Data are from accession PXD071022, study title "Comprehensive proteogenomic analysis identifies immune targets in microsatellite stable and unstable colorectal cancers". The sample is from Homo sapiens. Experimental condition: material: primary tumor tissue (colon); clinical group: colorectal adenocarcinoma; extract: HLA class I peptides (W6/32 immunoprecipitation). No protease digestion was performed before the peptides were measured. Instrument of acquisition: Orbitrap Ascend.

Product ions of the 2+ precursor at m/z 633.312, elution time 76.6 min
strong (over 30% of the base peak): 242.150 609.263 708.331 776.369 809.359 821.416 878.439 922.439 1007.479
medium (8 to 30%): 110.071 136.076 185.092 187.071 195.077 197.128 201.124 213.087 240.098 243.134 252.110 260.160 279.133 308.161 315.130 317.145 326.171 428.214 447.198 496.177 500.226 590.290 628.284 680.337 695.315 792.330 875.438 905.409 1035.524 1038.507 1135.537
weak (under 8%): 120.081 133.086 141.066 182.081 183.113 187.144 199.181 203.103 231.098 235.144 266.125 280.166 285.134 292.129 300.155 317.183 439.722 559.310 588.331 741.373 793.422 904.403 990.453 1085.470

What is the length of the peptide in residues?
It has 10 residues.

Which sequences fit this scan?
ETIINTFHQY (almost certain, 99%)

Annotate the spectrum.
182.081: y1, 447.198: y3, 695.315: y5, 809.359: y6, 922.439: y7, 1035.524: y8, 231.098: b2, 292.129: y2-H2O, 792.330: y6-NH3, 905.409: y7-NH3, 213.087: b2-H2O, 326.171: b3-H2O, 203.103: a2, 500.226: internal NTFH, 110.071: H immonium, 120.081: F immonium, 136.076: Y immonium

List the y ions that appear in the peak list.
y1, y3, y5, y6, y7 and y8.

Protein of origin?
Protein S100-A9 (S100A9, P06702), residues 13 to 22.

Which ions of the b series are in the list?
b2.

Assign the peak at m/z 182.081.
At m/z 182.081 the ion is y1, which denotes the last residue (Y), charge 1+.